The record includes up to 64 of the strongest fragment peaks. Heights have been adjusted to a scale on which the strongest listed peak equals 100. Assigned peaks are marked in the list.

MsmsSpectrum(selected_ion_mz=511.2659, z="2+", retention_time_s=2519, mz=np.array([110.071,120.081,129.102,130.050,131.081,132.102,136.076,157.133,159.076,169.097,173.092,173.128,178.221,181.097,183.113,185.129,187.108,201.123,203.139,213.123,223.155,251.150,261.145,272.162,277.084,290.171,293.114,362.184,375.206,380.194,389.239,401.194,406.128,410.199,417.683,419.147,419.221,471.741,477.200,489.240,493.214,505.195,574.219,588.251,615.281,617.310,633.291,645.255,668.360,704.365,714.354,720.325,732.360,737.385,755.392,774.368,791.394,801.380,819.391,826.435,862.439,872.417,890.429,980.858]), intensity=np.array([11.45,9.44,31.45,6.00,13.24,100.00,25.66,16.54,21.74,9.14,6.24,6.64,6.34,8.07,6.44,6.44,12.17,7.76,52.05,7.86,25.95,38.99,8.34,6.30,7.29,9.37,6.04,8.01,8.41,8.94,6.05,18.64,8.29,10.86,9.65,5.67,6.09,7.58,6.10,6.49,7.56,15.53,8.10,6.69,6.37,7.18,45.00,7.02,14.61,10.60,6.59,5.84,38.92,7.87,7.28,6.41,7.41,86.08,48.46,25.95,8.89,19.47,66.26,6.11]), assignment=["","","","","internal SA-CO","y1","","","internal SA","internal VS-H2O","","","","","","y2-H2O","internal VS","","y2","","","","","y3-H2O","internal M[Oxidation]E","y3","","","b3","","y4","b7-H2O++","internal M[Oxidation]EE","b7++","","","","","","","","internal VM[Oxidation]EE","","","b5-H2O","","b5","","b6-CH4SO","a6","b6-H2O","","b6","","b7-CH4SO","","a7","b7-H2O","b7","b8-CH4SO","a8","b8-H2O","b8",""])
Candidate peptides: {"KVM[Oxidation]EEVSAI": "secure"}
Formula: C43H76N10O16S; Monoisotopic mass: 1020.5161 Da; Mass error: +1.1 ppm; Explained intensity: 67%; Cleavages seen: 5 of 8; Protein: Adenomatous polyposis coli protein (APC, P25054); Neutral mass: 1020.517 Da

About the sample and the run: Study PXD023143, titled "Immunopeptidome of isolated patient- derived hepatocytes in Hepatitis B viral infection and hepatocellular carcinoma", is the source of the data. The material is from Homo sapiens. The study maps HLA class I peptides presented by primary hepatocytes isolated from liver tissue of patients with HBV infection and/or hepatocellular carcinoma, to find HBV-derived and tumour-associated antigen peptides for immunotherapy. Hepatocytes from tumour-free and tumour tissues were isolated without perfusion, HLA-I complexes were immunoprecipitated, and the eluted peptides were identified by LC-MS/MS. Sample conditions: extract: HLA-I bound peptides (immunoprecipitation). The workflow contained no protease digestion step. Acquisition: HCD on Orbitrap Fusion Lumos.